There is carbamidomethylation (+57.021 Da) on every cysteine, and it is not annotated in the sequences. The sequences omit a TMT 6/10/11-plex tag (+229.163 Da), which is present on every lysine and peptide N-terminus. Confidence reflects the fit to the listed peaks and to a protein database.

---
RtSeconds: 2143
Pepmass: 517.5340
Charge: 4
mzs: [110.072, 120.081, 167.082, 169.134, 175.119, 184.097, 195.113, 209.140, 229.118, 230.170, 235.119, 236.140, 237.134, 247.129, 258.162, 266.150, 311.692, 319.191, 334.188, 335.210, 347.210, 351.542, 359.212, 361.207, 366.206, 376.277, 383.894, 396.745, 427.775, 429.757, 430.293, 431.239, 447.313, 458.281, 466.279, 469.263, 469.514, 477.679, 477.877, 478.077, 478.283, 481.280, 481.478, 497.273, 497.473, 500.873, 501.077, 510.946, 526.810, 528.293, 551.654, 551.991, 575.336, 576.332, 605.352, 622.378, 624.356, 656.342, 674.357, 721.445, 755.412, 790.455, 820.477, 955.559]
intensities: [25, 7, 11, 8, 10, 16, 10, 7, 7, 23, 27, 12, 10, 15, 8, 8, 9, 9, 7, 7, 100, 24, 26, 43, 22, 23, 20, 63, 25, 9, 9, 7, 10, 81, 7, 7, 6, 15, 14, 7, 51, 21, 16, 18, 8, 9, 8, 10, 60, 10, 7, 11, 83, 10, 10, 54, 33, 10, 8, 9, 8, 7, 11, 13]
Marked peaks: y1 +R (175.119) | y5 (622.378) | y5++ (311.692) | y6 +V (721.445) | y7++ +H (429.757) | y8 +P (955.559) | y8++ (478.283) | y8+++ (319.191) | y9++ +P (526.810) | y9+++ (351.542) | y10++ +P (575.336) | y10+++ (383.894) | b1 +E (359.212) | b2 +V (458.281) | y5-NH3 (605.352) | b4-H3PO4 (624.356) | b6-H3PO4 (820.477) | int(PP) (195.113) | int(HV-CO) (209.140) | int(PH) (235.119) | int(HV) (237.134) | int(PHV) (334.188) | int(PPHV) (431.239) | int(PPPHV) (528.293) | imm. H (110.072) | whole tag (230.170)
Proposed peptide: EVPS[Phospho]PVPPPHVPPRPR
Posterior probability: 99%
Modifications: phosphorylation on S4; Elemental formula: C89[13C]4H149N25[15N]O25P; Precursor mass error: +1.9 ppm; Bond coverage: 9 of 15; Protein match: Sorbin and SH3 domain-containing protein 2 (Sorbs2, Q3UTJ2)

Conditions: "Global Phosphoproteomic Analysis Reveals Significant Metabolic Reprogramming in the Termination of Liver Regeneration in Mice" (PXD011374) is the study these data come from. The sample is from Mus musculus. Experimental condition: material: liver; extract: phosphopeptides (IMAC enrichment). Proteins were cut into peptides with trypsin. For these measurements the instrument was Q Exactive Plus and fragmentation was done by HCD.